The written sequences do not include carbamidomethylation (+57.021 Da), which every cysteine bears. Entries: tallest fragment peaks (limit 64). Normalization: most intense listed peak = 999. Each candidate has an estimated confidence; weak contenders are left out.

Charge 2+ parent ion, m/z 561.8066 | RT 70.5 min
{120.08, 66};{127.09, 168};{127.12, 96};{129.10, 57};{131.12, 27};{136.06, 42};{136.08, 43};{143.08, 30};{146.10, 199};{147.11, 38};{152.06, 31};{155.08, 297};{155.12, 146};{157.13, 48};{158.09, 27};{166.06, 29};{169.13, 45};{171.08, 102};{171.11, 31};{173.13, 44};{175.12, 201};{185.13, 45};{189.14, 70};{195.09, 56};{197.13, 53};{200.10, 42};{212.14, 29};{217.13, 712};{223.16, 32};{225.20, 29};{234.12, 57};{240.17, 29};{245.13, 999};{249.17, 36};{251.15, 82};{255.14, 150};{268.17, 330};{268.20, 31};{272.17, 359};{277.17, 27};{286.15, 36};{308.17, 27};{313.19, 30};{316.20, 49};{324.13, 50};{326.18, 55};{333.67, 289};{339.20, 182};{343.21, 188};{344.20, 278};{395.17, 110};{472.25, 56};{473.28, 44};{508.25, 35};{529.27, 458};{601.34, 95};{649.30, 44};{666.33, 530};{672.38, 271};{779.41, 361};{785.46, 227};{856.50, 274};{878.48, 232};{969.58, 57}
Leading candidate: [Delta:H(2)C(2)]-FAVLHGEAPR 0.90
Modifications: an acetaldehyde adduct on the N-terminus
Explained intensity: 63%
Bonds covered: 8 of 9
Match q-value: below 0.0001
Protein: Eukaryotic translation initiation factor 3 subunit B (EIF3B, P55884)
Position in protein: 577-586
Organism: Homo sapiens
Annotation: 120.08 = F immonium, 146.10 = a1, 158.09 = y1-NH3, 171.11 = int AV, 175.12 = y1, 195.09 = int HG, 217.13 = a2, 223.16 = int LH-CO, 245.13 = b2, 251.15 = int LH, 255.14 = y2-NH3, 272.17 = y2, 308.17 = int LHG, 316.20 = a3, 324.13 = int HGE, 326.18 = b6++, 333.67 = y6++, 343.21 = y3, 344.20 = b3, 395.17 = int HGEA, 472.25 = y4, 529.27 = y5, 649.30 = y6-NH3, 666.33 = y6, 779.41 = y7, 878.48 = y8

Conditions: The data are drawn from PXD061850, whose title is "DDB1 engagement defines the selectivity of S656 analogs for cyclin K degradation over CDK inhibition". The sample is from Homo sapiens. OCI-AML5 cells treated with DMSO or 8 µM S656 for 5 h, lysed in Triton X-100 buffer, trypsin digested; Q Exactive HF with FAIMS stepping six compensation voltages, m/z 540-661 window; PEAKS X Pro and DEP analysis. Sample conditions: strain: OCI-AML5; material: cells. The protein sample was treated with trypsin for digestion. MS/MS on Q Exactive HF, fragmentation by HCD.